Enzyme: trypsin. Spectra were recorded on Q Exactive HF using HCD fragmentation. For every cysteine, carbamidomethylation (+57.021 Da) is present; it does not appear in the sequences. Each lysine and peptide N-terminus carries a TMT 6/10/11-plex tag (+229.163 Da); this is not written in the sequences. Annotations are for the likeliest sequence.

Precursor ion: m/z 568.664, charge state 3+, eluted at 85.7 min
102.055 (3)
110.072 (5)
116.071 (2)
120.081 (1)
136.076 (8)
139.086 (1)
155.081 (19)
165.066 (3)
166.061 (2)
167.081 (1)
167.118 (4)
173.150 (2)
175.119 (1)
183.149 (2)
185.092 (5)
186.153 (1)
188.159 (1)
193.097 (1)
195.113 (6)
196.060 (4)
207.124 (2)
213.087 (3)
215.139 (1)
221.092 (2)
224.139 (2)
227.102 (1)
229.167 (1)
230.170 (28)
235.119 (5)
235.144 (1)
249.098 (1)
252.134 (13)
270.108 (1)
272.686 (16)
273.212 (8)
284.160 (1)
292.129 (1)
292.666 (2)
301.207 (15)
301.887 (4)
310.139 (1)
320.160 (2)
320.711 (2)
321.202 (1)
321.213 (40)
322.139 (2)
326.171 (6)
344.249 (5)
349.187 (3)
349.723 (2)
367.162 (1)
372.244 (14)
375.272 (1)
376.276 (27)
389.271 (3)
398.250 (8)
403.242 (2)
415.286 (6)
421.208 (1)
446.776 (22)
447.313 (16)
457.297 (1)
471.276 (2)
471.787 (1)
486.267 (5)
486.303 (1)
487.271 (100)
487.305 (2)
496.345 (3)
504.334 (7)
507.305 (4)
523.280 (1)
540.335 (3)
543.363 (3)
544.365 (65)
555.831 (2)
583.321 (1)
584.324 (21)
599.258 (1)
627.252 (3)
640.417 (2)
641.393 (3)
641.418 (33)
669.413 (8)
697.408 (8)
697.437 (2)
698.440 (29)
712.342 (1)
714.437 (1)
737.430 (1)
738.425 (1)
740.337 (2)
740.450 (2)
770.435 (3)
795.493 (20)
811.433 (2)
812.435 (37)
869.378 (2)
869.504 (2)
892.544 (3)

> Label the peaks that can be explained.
[(487.27, "b3"), (544.37, "y3"), (321.21, "y4^2"), (812.44, "b6"), (641.42, "y4"), (698.44, "y5"), (230.17, "tag ion"), (376.28, "y1"), (446.78, "y7^2"), (584.32, "b4"), (795.49, "y6"), (155.08, "internal-PG"), (447.31, "y2"), (272.69, "y3^2"), (301.21, "b1"), (372.24, "b2"), (252.13, "internal-PPG"), (669.41, "a5"), (398.25, "y6^2"), (697.41, "b5"), (273.21, "a1"), (195.11, "internal-PP"), (326.17, "internal-DPI"), (185.09, "internal-DP-CO"), (344.25, "a2"), (167.12, "internal-PP-CO"), (213.09, "internal-DP"), (892.54, "y7"), (349.19, "internal-PPGP"), (349.72, "y5^2"), (367.16, "internal-DPPG"), (310.14, "internal-DPP")]

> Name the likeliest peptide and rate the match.
1) AADPIDPPGPPAK (99%)

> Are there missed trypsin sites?
Missed sites: 0.